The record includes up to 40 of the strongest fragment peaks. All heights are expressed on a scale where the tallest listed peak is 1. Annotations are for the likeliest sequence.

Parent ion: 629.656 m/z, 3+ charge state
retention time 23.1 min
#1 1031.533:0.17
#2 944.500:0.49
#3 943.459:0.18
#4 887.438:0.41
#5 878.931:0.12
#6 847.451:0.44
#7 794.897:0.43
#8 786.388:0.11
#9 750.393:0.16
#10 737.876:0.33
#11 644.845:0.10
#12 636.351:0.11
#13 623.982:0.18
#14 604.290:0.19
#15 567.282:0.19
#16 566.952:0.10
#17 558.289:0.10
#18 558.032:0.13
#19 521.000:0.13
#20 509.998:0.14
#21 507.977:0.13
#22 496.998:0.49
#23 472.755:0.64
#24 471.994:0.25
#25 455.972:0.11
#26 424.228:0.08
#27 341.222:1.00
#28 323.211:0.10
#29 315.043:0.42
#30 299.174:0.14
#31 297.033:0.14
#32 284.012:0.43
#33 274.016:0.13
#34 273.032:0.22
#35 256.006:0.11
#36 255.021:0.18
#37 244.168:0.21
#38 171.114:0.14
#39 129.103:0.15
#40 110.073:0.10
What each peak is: 244.17 [y2 +PK], 341.22 [y3 +P], 636.35 [y6 +ASH], 750.39 [y7 +N], 847.45 [y8 +P], 424.23 [y8^2], 944.50 [y9 +P], 472.76 [y9^2], 1031.53 [y10 +S], 644.85 [y12^2 +EK], 737.88 [y14^2 +GE], 794.90 [y15^2 +N], 887.44 [y17^2 +GQ], 171.11 [b2 +LG], 299.17 [b3 +Q], 943.46 [b9], 129.10 [y1-H2O], 323.21 [y3-H2O], 786.39 [y15-NH3^2], 878.93 [y17-NH3^2], 623.98 [prec-NH3^3], 604.29 [internal-PPNASH], 110.07 [Imm-H]
What it could be: {"LGQNGEEKSPPNASHPPK": "confident"}
Molecular formula: C80H127N25O28; Theoretical neutral mass: 1885.9282 Da; Share of listed intensity explained: 64%; Cleavages seen: 12 of 17; Protein match: CapZ-interacting protein (RCSD1, Q6JBY9); Protein positions: 60-77; Neutral mass: 1885.946 Da; Order not fixed by the main ion series: G5-E6, E7-K8, A13-H15, P17-K18

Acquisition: Species of origin: Homo sapiens. Precursor fragmentation: HCD.